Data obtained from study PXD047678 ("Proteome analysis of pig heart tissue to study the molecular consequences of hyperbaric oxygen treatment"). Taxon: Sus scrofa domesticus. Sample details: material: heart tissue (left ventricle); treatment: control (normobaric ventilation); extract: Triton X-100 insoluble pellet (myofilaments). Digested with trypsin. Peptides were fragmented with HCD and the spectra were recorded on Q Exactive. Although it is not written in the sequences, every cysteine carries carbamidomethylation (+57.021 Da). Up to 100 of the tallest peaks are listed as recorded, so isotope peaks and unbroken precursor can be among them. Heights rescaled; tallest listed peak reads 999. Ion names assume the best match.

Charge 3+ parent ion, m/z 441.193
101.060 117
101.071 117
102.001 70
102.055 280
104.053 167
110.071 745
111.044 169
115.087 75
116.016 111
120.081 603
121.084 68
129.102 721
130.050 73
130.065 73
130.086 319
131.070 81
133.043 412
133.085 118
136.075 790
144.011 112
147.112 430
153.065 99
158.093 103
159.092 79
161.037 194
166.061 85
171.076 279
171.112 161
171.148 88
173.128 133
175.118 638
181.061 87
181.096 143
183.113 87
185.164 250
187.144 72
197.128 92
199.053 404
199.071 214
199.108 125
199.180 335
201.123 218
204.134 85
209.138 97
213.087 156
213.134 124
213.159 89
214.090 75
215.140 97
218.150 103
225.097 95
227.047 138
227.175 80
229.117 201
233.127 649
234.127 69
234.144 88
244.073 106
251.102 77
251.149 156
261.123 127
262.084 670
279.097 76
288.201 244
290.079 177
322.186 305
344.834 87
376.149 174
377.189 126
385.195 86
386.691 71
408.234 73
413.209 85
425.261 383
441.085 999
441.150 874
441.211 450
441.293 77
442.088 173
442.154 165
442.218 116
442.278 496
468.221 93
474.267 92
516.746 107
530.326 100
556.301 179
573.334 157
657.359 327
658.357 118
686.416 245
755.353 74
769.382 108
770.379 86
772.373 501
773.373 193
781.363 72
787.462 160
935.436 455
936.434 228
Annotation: y1 +R (175.118), y2 +L (288.201), y3 +H (425.261), y3++ (213.134), y4 +M (556.301), y6 +DT (772.373), y6++ (386.691), y7 +Y (935.436), y7++ (468.221), y8++ +P (516.746), y8+++ (344.834), b2 +CE (290.079), y1-NH3 (158.093), y3-NH3 (408.234), y6-NH3 (755.353), a1 (133.043), a2 (262.084), internal PYD (376.149), imm. E (102.055), imm. M (104.053), imm. H (110.071), imm. Y (136.075), y6 13C (773.373), y7 13C (936.434)
Match: CEPYDTMHLR (0.99)
Explained intensity: 33%; Bonds covered: 7 of 9; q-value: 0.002; Measured neutral mass: 1320.557 Da